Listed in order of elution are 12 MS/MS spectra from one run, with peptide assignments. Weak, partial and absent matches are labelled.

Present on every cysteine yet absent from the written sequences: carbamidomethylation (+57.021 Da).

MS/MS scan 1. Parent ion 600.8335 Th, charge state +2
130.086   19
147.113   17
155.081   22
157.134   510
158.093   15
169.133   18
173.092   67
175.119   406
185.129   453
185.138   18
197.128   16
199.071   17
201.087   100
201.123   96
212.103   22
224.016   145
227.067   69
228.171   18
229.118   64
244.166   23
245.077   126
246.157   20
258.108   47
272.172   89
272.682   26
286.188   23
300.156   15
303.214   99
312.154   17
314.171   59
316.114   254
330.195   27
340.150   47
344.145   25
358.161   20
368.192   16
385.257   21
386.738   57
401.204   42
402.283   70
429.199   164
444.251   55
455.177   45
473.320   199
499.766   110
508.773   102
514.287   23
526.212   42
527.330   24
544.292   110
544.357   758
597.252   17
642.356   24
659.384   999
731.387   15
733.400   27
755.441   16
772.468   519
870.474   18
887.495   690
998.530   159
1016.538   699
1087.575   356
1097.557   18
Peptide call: LAEDIDAAVKR, very high
Neutral mass: 1199.652 Da | Order not fixed by the main ion series: none
Annotation: 157.134 [a2] | 158.093 [y1-NH3] | 173.092 [int(AE-CO)] | 175.119 [y1] | 185.129 [b2] | 201.087 [int(AE)] | 201.123 [int(DI-CO)] | 227.067 [int(ED-H2O)] | 228.171 [int(VK)] | 229.118 [int(DI)] | 245.077 [int(ED)] | 258.108 [int(DAA)] | 272.682 [y5(2+)] | 286.188 [y2-NH3] | 300.156 [int(IDA)] | 303.214 [y2] | 314.171 [b3] | 316.114 [int(AED)] | 330.195 [y6(2+)] | 340.150 [int(EDI-H2O)] | 344.145 [int(DID)] | 358.161 [int(EDI)] | 385.257 [y3-NH3] | 386.738 [y7(2+)] | 401.204 [a4] | 402.283 [y3] | 429.199 [b4] | 444.251 [y8(2+)] | 473.320 [y4] | 499.766 [y9-H2O(2+)] | 508.773 [y9(2+)] | 527.330 [y5-NH3] | 544.292 [y10(2+)] | 544.357 [y5] | 642.356 [y6-NH3] | 659.384 [y6] | 755.441 [y7-NH3] | 772.468 [y7] | 870.474 [y8-NH3] | 887.495 [y8] | 998.530 [y9-H2O] | 1016.538 [y9] | 1087.575 [y10]

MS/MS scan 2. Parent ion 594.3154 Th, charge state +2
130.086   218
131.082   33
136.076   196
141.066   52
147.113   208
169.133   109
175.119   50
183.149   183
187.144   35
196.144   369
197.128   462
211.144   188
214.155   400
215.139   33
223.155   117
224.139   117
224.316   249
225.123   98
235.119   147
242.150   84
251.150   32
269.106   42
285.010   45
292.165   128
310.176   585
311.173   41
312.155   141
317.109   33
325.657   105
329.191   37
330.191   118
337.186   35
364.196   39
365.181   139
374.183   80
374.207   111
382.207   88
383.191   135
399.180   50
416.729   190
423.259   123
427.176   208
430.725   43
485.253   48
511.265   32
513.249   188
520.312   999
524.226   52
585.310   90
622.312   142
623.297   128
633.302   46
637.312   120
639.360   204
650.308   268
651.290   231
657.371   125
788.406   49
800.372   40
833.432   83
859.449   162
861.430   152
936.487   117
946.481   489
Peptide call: QLSAMHPIYK, very high
Neutral mass: 1186.616 Da | Order not fixed by the main ion series: Q1-L2
Annotation: 130.086 [y1-NH3] | 136.076 [immonium Y] | 147.113 [y1] | 183.149 [int(PI-CO)] | 211.144 [int(PI)] | 214.155 [a2] | 224.139 [b2-H2O] | 225.123 [b2-NH3] | 235.119 [int(HP)] | 242.150 [b2] | 269.106 [int(MH)] | 292.165 [y2-H2O] | 310.176 [y2] | 311.173 [b3-H2O] | 312.155 [b3-NH3] | 325.657 [b6-H2O(2+)] | 329.191 [y5(2+)] | 374.183 [b7-H2O(2+)] | 374.207 [int(PIY)] | 382.207 [b4-H2O] | 383.191 [b7(2+)] | 423.259 [y3] | 427.176 [int(SAMH)] | 430.725 [b8-H2O(2+)] | 511.265 [int(HPIY)] | 513.249 [b5-H2O] | 520.312 [y4] | 585.310 [parent-H2O(2+)] | 650.308 [b6-H2O] | 651.290 [b6-NH3] | 657.371 [y5] | 788.406 [y6] | 859.449 [y7] | 861.430 [b8-NH3] | 946.481 [y8]

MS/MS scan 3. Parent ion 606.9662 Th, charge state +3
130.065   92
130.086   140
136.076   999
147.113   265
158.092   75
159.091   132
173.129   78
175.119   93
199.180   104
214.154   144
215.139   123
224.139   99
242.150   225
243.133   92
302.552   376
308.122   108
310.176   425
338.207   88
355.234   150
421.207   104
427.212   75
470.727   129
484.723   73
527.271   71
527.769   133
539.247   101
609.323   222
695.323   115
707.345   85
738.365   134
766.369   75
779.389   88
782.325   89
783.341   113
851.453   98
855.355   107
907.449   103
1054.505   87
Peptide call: SGYIHHCLIEGLEYK, very high
Neutral mass: 1817.877 Da | Order not fixed by the main ion series: S1-Y3, G11-E13
Annotation: 130.086 [y1-NH3] | 136.076 [immonium Y] | 147.113 [y1] | 215.139 [int(IE-CO)] | 243.133 [int(IE)] | 308.122 [b3] | 310.176 [y2] | 421.207 [b4] | 484.723 [b8(2+)] | 609.323 [y5] | 695.323 [b6] | 738.365 [y6] | 851.453 [y7] | 855.355 [b7]

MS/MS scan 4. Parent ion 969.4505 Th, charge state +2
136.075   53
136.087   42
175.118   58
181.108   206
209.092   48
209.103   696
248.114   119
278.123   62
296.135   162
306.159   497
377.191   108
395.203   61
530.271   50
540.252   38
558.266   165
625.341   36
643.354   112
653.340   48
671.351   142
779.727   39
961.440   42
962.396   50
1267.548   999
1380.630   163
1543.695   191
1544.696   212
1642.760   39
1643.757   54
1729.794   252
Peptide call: HASVYLPGQQSWYDMR, high
Neutral mass: 1936.886 Da | Order not fixed by the main ion series: H1-A2, P7-D14
Annotation: 136.075 [immonium Y] | 175.118 [y1] | 181.108 [a2] | 209.103 [b2] | 278.123 [b3-H2O] | 296.135 [b3] | 306.159 [y2] | 377.191 [b4-H2O] | 395.203 [b4] | 530.271 [a5] | 540.252 [b5-H2O] | 558.266 [b5] | 643.354 [a6] | 653.340 [b6-H2O] | 671.351 [b6] | 1267.548 [y10] | 1380.630 [y11] | 1543.695 [y12] | 1544.696 [y12 iso1] | 1642.760 [y13] | 1643.757 [y13 iso1] | 1729.794 [y14]

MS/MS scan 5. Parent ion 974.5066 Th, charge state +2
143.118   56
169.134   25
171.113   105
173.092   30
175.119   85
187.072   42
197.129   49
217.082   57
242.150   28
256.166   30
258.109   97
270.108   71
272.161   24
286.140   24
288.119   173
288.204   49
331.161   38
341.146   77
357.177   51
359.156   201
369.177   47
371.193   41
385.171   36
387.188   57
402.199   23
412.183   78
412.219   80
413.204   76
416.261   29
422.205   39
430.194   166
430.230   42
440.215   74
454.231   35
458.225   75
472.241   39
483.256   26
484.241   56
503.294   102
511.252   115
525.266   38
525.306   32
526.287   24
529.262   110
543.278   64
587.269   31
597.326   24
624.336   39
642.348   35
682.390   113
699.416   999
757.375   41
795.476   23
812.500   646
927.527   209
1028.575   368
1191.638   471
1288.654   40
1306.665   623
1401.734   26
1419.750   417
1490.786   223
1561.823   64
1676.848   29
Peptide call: VATDAALDYTDIPVSQIR, very high
Neutral mass: 1946.999 Da | Order not fixed by the main ion series: V1-A2, P13-V14
Annotation: 143.118 [a2] | 169.134 [int(PV-CO)] | 171.113 [b2] | 173.092 [int(AT)] | 175.119 [y1] | 187.072 [int(DA)] | 197.129 [int(PV)] | 217.082 [int(TD)] | 242.150 [int(QI)] | 256.166 [int(AAL)] | 258.109 [int(DAA)] | 270.108 [int(ATD-H2O)] | 272.161 [b3] | 288.119 [int(ATD)] | 288.204 [y2] | 359.156 [int(ATDA)] | 369.177 [b4-H2O] | 371.193 [int(DAAL)] | 387.188 [b4] | 412.219 [int(PVSQ)] | 416.261 [y3] | 430.230 [a5] | 440.215 [b5-H2O] | 458.225 [b5] | 503.294 [y4] | 511.252 [b6-H2O] | 525.306 [int(PVSQI)] | 529.262 [b6] | 624.336 [b7-H2O] | 642.348 [b7] | 682.390 [y6-NH3] | 699.416 [y6] | 757.375 [b8] | 795.476 [y7-NH3] | 812.500 [y7] | 927.527 [y8] | 1028.575 [y9] | 1191.638 [y10] | 1288.654 [y11-H2O] | 1306.665 [y11] | 1401.734 [y12-H2O] | 1419.750 [y12] | 1490.786 [y13] | 1561.823 [y14] | 1676.848 [y15]

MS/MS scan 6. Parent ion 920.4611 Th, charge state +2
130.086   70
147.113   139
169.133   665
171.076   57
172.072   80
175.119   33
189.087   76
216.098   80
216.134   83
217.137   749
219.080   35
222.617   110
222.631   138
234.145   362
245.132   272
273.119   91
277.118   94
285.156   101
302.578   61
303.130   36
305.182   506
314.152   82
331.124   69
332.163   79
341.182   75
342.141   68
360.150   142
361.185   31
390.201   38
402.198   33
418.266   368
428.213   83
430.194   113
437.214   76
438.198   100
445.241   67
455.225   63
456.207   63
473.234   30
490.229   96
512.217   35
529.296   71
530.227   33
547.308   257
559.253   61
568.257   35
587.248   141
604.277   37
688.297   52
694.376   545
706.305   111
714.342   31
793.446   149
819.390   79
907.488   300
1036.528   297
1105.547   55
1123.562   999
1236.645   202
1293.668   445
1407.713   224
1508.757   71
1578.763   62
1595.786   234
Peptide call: IMSTNGLSENVFEIASK, very high
Neutral mass: 1838.908 Da | Order not fixed by the main ion series: I1-M2
Annotation: 130.086 [y1-NH3] | 147.113 [y1] | 171.076 [int(ST-H2O)] | 172.072 [int(NG)] | 189.087 [int(ST)] | 216.098 [int(TN)] | 216.134 [y2-H2O] | 217.137 [a2] | 219.080 [int(MS)] | 234.145 [y2] | 245.132 [b2] | 273.119 [int(TNG)] | 277.118 [int(FE)] | 285.156 [int(NGL)] | 303.130 [int(STN)] | 305.182 [y3] | 314.152 [b3-H2O] | 331.124 [int(SEN)] | 332.163 [b3] | 360.150 [int(STNG)] | 361.185 [int(NVF)] | 390.201 [int(FEI)] | 418.266 [y4] | 430.194 [int(SENV)] | 445.241 [y8-H2O(2+)] | 490.229 [int(ENVF)] | 529.296 [y5-H2O] | 530.227 [b5-NH3] | 547.308 [y5] | 587.248 [b6-NH3] | 604.277 [b6] | 694.376 [y6] | 793.446 [y7] | 907.488 [y8] | 1036.528 [y9] | 1105.547 [y10-H2O] | 1123.562 [y10] | 1236.645 [y11] | 1293.668 [y12] | 1407.713 [y13] | 1508.757 [y14] | 1578.763 [y15-NH3] | 1595.786 [y15]

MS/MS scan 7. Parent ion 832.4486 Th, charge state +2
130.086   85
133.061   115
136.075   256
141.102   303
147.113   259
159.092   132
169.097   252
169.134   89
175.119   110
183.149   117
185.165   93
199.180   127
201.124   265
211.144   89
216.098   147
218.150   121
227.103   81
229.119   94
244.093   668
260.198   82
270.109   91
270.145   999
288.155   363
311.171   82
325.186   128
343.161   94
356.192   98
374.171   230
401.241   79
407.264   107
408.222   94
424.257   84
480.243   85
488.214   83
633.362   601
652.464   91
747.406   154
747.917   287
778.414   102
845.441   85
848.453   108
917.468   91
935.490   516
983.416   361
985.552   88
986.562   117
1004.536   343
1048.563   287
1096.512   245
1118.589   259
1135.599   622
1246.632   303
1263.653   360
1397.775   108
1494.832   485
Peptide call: SSLIQSLSTNPEFLK, very high
Neutral mass: 1662.883 Da | Order not fixed by the main ion series: S1-L3, P11-E12
Annotation: 130.086 [y1-NH3] | 147.113 [y1] | 201.124 [int(SL)] | 216.098 [int(QS)] | 227.103 [int(PE)] | 260.198 [y2] | 270.145 [b3-H2O] | 288.155 [b3] | 374.171 [int(PEF)] | 401.241 [b4] | 407.264 [y3] | 488.214 [int(NPEF)] | 633.362 [y5] | 747.406 [y6] | 848.453 [y7] | 917.468 [y8-H2O] | 935.490 [y8] | 1048.563 [y9] | 1118.589 [y10-NH3] | 1135.599 [y10] | 1246.632 [y11-NH3] | 1263.653 [y11]

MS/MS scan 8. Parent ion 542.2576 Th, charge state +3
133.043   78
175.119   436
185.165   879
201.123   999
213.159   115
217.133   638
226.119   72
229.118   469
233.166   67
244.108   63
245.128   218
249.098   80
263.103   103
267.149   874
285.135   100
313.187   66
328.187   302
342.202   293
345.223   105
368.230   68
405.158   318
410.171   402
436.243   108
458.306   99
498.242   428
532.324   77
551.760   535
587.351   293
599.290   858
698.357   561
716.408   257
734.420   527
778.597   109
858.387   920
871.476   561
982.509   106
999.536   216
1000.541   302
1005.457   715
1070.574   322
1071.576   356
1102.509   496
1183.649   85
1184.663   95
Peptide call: FFDLPFCVTGHER, very high
Neutral mass: 1623.751 Da | Order not fixed by the main ion series: F1-D3, G10-E12
Annotation: 133.043 [immonium C(cam)] | 175.119 [y1] | 201.123 [int(VT)] | 217.133 [int(PF-CO)] | 229.118 [int(DL)] | 245.128 [int(PF)] | 263.103 [int(FD)] | 267.149 [a2] | 405.158 [int(PFC)] | 410.171 [b3] | 498.242 [y4] | 551.760 [y9(2+)] | 599.290 [y5] | 698.357 [y6] | 858.387 [y7] | 1005.457 [y8] | 1102.509 [y9]
Probable second peptide in the scan: LVDILAQHFEIVAR, charge 3, m/z 541.98; its peaks: 213.159 [b2] | 328.187 [b3] | 345.223 [y3] | 458.306 [y4] | 587.351 [y5] | 734.420 [y6] | 871.476 [y7] | 999.536 [y8] | 1070.574 [y9]

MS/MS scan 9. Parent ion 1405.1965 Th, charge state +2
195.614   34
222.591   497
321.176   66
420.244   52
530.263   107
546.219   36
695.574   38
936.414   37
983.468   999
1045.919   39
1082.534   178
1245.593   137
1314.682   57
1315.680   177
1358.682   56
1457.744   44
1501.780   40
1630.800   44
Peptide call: LISSPLTM(ox)ASYGDVLYVPSYESVSSK, high
Neutral mass: 2808.378 Da | Order not fixed by the main ion series: L1-D13, P18-S22, S24-K26
Annotation: 321.176 [y3] | 420.244 [y4] | 530.263 [int(PLTM(ox)A)] | 983.468 [y9] | 1082.534 [y10] | 1245.593 [y11] | 1358.682 [y12] | 1457.744 [y13]

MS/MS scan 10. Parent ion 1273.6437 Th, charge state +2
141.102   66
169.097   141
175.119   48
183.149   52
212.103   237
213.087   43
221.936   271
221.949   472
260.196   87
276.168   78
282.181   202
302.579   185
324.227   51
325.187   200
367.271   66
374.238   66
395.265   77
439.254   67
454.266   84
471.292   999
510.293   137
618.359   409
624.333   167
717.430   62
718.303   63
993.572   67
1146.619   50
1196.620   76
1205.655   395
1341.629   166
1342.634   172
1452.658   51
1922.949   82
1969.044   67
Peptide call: APLIDNPDFKDDPDLYVFPNLK, very high
Neutral mass: 2545.273 Da | Order not fixed by the main ion series: A1-P2, P7-D12, P13-D14, L15-Y16, L21-K22
Annotation: 141.102 [a2] | 169.097 [b2] | 212.103 [int(NP)] | 213.087 [int(PD)] | 260.196 [y2] | 276.168 [int(FK)] | 282.181 [b3] | 324.227 [int(PLI)] | 325.187 [int(PNL)] | 367.271 [a4] | 374.238 [y3] | 395.265 [b4] | 439.254 [int(PLID)] | 454.266 [y4-NH3] | 471.292 [y4] | 510.293 [b5] | 618.359 [y5] | 624.333 [b6] | 717.430 [y6] | 718.303 [int(PDFKDD)] | 993.572 [y8] | 1205.655 [y10] | 1341.629 [b12] | 1342.634 [b12 iso1] | 1922.949 [y16]

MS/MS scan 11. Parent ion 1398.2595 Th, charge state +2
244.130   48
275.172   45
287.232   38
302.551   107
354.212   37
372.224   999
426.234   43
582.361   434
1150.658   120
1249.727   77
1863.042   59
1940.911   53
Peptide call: YDKTPTQVSLNWLVAQGNVVPIPGAK, low
Neutral mass: 2794.504 Da
Annotation: 244.130 [int(DK)] | 275.172 [y3] | 354.212 [y4-H2O] | 372.224 [y4] | 426.234 [int(PTQV)] | 582.361 [y6] | 1150.658 [y12] | 1249.727 [y13] | 1863.042 [y18]

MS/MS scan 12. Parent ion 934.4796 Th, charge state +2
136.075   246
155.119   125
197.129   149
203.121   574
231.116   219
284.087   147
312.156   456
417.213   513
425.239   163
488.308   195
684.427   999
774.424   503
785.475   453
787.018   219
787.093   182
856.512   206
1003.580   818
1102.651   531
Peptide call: VMEGDAYVFATPVDILK, high
Neutral mass: 1866.945 Da | Order not fixed by the main ion series: V1-M2, E3-Y7, P12-V13, D14-K17
Annotation: 136.075 [immonium Y] | 197.129 [int(PV)] | 203.121 [a2] | 231.116 [b2] | 312.156 [int(PVD)] | 417.213 [int(FATP)] | 425.239 [int(PVDI)] | 488.308 [y4] | 684.427 [y6] | 785.475 [y7] | 856.512 [y8] | 1003.580 [y9] | 1102.651 [y10]

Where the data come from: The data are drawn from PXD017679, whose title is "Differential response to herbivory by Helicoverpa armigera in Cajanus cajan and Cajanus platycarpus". The origin of the sample is Cajanus cajan. Experimental condition: material: leaf. Protein cleavage by trypsin. The measurements were made on Q Exactive HF.